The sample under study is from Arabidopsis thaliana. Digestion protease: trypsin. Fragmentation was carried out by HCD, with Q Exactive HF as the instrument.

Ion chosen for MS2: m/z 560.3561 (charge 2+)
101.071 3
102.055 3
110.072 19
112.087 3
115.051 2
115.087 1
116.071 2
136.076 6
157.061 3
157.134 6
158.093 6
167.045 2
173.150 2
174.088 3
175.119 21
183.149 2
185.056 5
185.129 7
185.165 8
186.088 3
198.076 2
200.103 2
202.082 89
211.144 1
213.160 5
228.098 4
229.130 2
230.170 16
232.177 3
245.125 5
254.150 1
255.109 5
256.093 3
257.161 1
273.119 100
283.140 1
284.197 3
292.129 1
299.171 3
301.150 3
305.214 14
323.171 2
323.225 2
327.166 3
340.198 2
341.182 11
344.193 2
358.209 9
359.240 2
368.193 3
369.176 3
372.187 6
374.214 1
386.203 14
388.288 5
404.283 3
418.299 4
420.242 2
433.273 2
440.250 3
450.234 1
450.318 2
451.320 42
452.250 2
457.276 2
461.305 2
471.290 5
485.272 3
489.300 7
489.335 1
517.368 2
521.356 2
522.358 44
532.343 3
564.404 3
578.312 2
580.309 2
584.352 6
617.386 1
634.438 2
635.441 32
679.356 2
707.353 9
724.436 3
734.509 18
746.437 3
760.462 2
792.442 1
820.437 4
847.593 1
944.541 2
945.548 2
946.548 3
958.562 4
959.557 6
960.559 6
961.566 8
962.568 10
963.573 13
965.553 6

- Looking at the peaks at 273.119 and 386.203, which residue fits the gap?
  Subtraction gives 113.084, which matches the residue mass of leucine or isoleucine (L/I) (113.084).

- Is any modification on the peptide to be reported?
  Yes. To be listed: a TMTpro tag on K8.

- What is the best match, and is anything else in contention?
  SNAIVIAK(+304.21) (confidence 99%)

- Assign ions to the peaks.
  y1 +K(+304.21) (451.320) | y2 +A (522.358) | y3 +I (635.441) | y4 +V (734.509) | y5 +I (847.593) | b2 +SN (202.082) | b3 +A (273.119) | b4 +I (386.203) | b5 +V (485.272) | b2-NH3 (185.056) | b3-H2O (255.109) | b3-NH3 (256.093) | b4-H2O (368.193) | b4-NH3 (369.176) | a2 (174.088) | a3 (245.125) | a4 (358.209) | a5 (457.276) | int AI-CO (157.134) | int NA-CO (158.093) | int AI (185.129) | int IV-CO (185.165) | int NA (186.088) | int IV (213.160) | int AIV (284.197) | int NAI (299.171) | whole tag (305.214)

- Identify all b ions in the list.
  b2, b3, b4 and b5.

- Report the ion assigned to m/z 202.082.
  m/z 202.082 is b2: the first 2 residues (SN), charge 1+.

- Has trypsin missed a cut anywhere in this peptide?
  None.